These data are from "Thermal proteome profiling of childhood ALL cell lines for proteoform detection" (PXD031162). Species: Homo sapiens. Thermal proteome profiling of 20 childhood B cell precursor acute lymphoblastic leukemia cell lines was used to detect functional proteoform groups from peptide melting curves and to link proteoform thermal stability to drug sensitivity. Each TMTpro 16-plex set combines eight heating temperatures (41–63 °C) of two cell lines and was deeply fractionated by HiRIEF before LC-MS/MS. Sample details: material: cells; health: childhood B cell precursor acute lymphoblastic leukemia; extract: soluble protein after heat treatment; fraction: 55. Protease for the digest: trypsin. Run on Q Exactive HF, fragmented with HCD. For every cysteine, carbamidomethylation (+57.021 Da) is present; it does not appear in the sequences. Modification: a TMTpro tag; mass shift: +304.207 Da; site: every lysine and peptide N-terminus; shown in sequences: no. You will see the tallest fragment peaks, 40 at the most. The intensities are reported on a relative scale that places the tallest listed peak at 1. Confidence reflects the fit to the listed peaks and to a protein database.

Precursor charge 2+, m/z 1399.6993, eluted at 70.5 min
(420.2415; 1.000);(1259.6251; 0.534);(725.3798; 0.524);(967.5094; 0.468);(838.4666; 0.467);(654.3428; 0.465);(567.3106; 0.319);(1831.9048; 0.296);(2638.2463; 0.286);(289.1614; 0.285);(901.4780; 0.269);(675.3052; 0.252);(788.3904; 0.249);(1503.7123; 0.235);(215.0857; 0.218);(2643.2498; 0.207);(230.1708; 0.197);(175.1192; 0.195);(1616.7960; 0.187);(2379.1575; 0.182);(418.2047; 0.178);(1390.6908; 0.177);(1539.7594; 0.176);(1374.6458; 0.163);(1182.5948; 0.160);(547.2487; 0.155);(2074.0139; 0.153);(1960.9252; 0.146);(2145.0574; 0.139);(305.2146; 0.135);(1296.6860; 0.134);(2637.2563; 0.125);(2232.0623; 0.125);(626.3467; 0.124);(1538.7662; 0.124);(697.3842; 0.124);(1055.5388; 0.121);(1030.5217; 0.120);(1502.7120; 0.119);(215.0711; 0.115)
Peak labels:
| m/z | ion |
|---|---|
| 175.1192 | y1 +R |
| 289.1614 | y2 +N |
| 418.2047 | y3 +E |
| 547.2487 | y4 +E |
| 675.3052 | y5 +Q |
| 788.3904 | y6 +L |
| 901.4780 | y7 +L |
| 1030.5217 | y8 +E |
| 1259.6251 | y10 +TQ |
| 1374.6458 | y11 +D |
| 1502.7120 | y12 +Q |
| 420.2415 | b1 +D |
| 567.3106 | b2 +F |
| 654.3428 | b3 +S |
| 725.3798 | b4 +A |
| 838.4666 | b5 +L |
| 967.5094 | b6 +E |
| 1182.5948 | b8 +SQ |
| 1538.7662 | b11 +LQD |
| 626.3467 | a3 |
| 697.3842 | a4 |
| 1390.6908 | precursor-17^2 |
| 305.2146 | whole tag |
| 1503.7123 | y12 isotope |
| 1539.7594 | b11 isotope |
Likeliest peptide: DFSALESQLQDTQELLQEENR as its M+1 isotope (leaning); else DFSALESQLQ[Deamidated]DTQELLQEENR (doubtful)